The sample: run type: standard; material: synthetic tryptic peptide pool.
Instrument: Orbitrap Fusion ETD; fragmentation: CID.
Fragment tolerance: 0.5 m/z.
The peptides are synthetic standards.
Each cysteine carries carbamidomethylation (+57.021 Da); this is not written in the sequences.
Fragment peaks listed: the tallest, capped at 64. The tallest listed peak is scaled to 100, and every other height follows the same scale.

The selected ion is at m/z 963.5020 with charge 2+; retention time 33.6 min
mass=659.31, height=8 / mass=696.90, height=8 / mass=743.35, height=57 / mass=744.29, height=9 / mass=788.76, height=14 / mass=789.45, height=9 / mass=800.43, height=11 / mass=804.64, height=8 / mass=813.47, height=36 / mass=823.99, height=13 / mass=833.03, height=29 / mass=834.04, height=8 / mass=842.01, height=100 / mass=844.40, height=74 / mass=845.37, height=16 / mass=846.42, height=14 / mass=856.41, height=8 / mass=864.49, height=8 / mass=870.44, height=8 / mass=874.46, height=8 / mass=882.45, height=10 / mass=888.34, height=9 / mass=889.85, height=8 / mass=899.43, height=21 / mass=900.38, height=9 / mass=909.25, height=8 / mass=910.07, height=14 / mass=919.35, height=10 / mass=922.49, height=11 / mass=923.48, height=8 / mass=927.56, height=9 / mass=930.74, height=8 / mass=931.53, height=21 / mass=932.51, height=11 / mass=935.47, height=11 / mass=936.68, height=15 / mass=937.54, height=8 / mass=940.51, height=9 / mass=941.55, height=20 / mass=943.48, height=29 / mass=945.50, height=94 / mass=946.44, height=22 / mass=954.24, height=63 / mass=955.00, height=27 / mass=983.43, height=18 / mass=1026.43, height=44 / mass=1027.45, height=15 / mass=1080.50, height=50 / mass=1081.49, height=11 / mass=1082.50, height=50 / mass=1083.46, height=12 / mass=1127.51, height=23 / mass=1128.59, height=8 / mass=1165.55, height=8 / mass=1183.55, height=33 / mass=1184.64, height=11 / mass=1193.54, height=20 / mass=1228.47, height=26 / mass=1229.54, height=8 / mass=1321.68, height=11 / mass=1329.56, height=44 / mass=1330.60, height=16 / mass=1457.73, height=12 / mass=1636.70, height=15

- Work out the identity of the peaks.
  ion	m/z
y7	743.35
y8	844.40
y9	943.48
y10	1080.50
y11	1193.54
y12	1321.68
y13++	696.90
b8	846.42
b9	983.43
b10	1082.50
b11	1183.55
b11-H2O	1165.55
precursor-H2O++	954.24
y7 13C	744.29
y8 13C	845.37
y10 13C	1081.49
b10 13C	1083.46
b11 13C	1184.64

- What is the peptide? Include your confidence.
  FSDLAAQLHVTPGSAQQR
How sure: strong, 90%

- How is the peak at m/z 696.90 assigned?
  m/z: 696.90 | Ion: y13++ | Description: the last 13 residues (AQLHVTPGSAQQR), charge 2+

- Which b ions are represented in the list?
  b8, b9, b10 and b11.

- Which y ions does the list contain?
  y7, y8, y9, y10, y11, y12 and y13.